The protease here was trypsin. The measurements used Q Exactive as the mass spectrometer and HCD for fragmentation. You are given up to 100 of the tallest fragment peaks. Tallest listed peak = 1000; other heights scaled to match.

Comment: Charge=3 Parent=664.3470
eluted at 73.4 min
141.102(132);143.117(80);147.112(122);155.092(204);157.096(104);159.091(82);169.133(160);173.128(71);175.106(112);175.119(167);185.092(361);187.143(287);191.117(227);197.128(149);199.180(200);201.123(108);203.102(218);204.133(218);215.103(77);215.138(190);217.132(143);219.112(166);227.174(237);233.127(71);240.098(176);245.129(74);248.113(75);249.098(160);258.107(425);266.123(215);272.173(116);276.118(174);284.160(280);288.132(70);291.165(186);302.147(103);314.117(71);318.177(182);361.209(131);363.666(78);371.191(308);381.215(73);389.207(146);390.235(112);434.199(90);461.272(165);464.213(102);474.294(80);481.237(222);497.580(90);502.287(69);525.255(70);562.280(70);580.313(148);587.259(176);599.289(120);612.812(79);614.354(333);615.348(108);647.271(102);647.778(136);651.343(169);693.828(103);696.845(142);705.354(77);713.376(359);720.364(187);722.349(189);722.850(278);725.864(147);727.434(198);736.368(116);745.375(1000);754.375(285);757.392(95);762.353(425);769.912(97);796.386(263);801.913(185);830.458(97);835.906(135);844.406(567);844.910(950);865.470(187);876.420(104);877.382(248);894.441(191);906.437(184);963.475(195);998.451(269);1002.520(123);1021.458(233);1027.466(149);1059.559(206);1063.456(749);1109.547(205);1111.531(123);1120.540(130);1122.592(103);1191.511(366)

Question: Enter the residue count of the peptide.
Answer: 19 amino acid residues.

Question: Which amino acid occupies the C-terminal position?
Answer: K, lysine.

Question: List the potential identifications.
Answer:
1. SSTILPSM(+15.99)VGHTIAVYNGK [firm]

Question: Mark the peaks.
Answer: y1+ = 147.112; y2+ = 204.133; y3+ = 318.177; y4+ = 481.237; y5+ = 580.313; y6+ = 651.343; y8+ = 865.470; y9+ = 1002.520; y10+ = 1059.559; y13++ = 696.845; y14++ = 745.375; y15++ = 801.913; b3+ = 276.118; b4+ = 389.207; b5+ = 502.287; b17++ = 894.441; y4-NH3+ = 464.213; y14-CH4SO++ = 713.376; y14-H2O++ = 736.368; y15-CH4SO++ = 769.912; b3-H2O+ = 258.107; b4-H2O+ = 371.191; a4+ = 361.209; a5+ = 474.294; internal VYNG = 434.199
Likely also present: HQWDYFYNR [z=2] - y1+ = 175.119; b2+ = 266.123; y4+ = 599.289; y5+ = 762.353; y6+ = 877.382; y7+ = 1063.456; y8+ = 1191.511